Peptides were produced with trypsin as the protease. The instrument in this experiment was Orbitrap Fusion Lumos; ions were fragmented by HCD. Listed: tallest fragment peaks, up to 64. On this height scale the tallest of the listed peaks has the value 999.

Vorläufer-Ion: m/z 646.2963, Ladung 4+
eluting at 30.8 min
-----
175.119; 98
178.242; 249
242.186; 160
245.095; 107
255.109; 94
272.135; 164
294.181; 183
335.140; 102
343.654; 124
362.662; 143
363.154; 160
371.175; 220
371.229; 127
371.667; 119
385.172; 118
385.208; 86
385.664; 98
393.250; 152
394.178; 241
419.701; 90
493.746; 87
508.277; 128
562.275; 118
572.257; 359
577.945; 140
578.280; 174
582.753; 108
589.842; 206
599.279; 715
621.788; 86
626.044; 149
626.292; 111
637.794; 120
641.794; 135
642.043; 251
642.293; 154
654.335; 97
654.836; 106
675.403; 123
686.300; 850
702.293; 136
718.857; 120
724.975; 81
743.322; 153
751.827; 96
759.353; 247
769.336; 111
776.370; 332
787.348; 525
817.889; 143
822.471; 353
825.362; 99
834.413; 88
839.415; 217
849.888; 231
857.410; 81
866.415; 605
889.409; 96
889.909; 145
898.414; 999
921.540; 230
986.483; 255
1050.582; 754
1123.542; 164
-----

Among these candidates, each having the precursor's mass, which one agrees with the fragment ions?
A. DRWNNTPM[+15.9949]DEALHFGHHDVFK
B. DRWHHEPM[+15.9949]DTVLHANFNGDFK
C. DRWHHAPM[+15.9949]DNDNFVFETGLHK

Answer: A
Looking at matched b and y ions, we get 20 for A, 2 for B and 1 for C.

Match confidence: 99%
Explained peaks: 245.095 [internal PM[+15.9949]] | 255.109 [b2-NH3] | 272.135 [b2] | 294.181 [y2] | 335.140 [b5-NH3^2] | 343.654 [b5^2] | 385.172 [b6-H2O^2] | 385.664 [b6-NH3^2] | 393.250 [y3] | 394.178 [b6^2] | 493.746 [y8^2] | 508.277 [y4] | 562.275 [y9^2] | 572.257 [b4] | 599.279 [y15^3] | 641.794 [parent-H2O^4] | 642.043 [parent-NH3^4] | 642.293 [parent-NH3^4+i] | 654.335 [y11^2] | 654.836 [y11^2+i] | 686.300 [b5] | 718.857 [y12^2] | 759.353 [a6] | 769.336 [b6-H2O] | 776.370 [y13^2] | 787.348 [b6] | 817.889 [y14-CH4SO^2] | 839.415 [y7] | 849.888 [y14^2] | 866.415 [y15-CH4SO^2] | 889.409 [y15-H2O^2] | 889.909 [y15-NH3^2] | 898.414 [y15^2] | 986.483 [y8] | 1123.542 [y9]